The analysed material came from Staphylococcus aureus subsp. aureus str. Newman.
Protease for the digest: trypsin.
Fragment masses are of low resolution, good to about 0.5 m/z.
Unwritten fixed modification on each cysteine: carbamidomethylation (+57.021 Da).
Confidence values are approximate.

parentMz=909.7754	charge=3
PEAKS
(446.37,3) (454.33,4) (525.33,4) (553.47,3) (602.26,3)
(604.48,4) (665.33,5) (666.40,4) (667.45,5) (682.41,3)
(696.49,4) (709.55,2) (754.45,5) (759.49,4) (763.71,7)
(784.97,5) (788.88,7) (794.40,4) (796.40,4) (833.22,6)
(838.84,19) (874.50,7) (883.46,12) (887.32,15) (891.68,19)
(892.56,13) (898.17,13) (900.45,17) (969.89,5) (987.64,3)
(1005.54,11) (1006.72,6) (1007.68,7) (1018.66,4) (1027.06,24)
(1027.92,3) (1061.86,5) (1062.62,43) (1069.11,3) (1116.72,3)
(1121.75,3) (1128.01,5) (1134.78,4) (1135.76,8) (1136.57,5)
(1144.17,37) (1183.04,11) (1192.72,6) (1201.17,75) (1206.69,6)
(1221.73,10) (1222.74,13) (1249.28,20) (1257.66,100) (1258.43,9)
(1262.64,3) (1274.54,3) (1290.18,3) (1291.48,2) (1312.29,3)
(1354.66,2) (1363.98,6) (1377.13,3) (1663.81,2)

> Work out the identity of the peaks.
{"1257.66": "y21(2+)", "1201.17": "y20(2+)", "1062.62": "y18(2+)", "1144.17": "y19(2+)", "1027.06": "y17(2+)", "838.84": "y21(3+)", "900.45": "b8-H2O", "887.32": "b15(2+)", "969.89": "y16(2+)", "667.45": "y5", "784.97": "y13(2+)", "754.45": "y6", "604.48": "b5", "987.64": "b17(2+)", "1274.54": "b11", "1663.81": "y14-H2O"}

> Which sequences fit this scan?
{"NVLNYANEQLDEQNKVTSIDEYK": 0.99}

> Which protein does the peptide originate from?
Phage cI-like repressor (NWMN_0994, A0A0H3K845), residues 93 to 115.

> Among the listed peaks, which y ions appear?
y5, y6, y13, y16, y17, y18, y19, y20 and y21.

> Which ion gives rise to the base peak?
m/z 1257.66 = y21(2+); the last 21 residues (LNYANEQLDEQNKVTSIDEYK), charge 2+.

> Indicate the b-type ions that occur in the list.
b5, b11, b15 and b17.